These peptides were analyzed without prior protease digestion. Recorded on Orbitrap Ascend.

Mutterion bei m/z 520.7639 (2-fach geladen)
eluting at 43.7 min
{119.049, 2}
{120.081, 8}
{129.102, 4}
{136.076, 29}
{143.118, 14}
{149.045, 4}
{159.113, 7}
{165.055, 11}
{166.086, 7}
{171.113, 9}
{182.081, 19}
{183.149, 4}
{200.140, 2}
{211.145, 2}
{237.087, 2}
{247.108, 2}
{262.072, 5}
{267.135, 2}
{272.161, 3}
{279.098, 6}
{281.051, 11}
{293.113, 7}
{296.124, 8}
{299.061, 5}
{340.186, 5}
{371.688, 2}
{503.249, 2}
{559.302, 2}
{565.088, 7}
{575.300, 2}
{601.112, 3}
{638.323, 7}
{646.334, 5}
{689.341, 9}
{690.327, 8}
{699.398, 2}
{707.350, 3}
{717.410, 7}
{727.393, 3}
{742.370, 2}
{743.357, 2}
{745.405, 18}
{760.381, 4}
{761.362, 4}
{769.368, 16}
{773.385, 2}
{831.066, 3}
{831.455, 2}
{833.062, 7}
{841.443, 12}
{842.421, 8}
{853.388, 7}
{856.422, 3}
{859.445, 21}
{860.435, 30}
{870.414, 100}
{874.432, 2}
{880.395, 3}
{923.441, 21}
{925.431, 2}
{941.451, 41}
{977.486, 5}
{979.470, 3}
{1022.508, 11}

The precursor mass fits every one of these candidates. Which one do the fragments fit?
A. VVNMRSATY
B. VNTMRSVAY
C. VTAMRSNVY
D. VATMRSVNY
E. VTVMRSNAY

VATMRSVNY, listed as D. Matching b and y ions: 3 for A, 4 for B, 9 for C, 12 for D and 3 for E.

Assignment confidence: 99%
Peak labels:
| m/z | ion |
|---|---|
| 182.081 | y_1+ +Y |
| 296.124 | y_2+ +N |
| 638.323 | y_5+ +RSV |
| 769.368 | y_6+ +M |
| 870.414 | y_7+ +T |
| 941.451 | y_8+ +A |
| 171.113 | b_2+ +VA |
| 272.161 | b_3+ +T |
| 559.302 | b_5+ +MR |
| 646.334 | b_6+ +S |
| 745.405 | b_7+ +V |
| 859.445 | b_8+ +N |
| 279.098 | y_2-NH3+ |
| 853.388 | y_7-NH3+ |
| 923.441 | y_8-H2O+ |
| 727.393 | b_7-H2O+ |
| 841.443 | b_8-H2O+ |
| 842.421 | b_8-NH3+ |
| 143.118 | a_2+ |
| 717.410 | a_7+ |
| 831.455 | a_8+ |
| 136.076 | immonium Y |